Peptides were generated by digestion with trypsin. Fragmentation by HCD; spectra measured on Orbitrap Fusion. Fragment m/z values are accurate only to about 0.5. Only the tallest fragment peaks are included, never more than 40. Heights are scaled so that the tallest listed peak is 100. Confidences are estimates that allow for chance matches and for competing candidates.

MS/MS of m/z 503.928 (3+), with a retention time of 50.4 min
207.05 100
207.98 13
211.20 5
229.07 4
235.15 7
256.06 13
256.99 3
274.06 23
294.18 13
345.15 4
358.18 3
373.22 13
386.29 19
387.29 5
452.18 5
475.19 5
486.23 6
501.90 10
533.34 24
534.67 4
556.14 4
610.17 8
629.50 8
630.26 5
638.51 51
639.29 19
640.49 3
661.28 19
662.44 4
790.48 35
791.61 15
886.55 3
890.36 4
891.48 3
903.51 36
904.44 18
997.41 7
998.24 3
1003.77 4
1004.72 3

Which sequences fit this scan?
SFGSEVIEKFPNR
ID confidence: very high, 99%

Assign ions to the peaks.
207.05 (a2) | 235.15 (b2) | 274.06 (b3-H2O) | 386.29 (y3) | 387.29 (y3 M+1) | 501.90 (y8^2) | 533.34 (y4) | 629.50 (y11-H2O^2) | 638.51 (y11^2) | 661.28 (y5) | 662.44 (y5 M+1) | 790.48 (y6) | 791.61 (y6 M+1) | 886.55 (y7-NH3) | 903.51 (y7) | 904.44 (y7 M+1)

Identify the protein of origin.
Protein ABCI7, chloroplastic (ABCI7, Q9LQK7), residues 449 to 461 (not unique: other genes encoding it, 2).

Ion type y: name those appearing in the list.
y3, y4, y5, y6, y7, y8 and y11.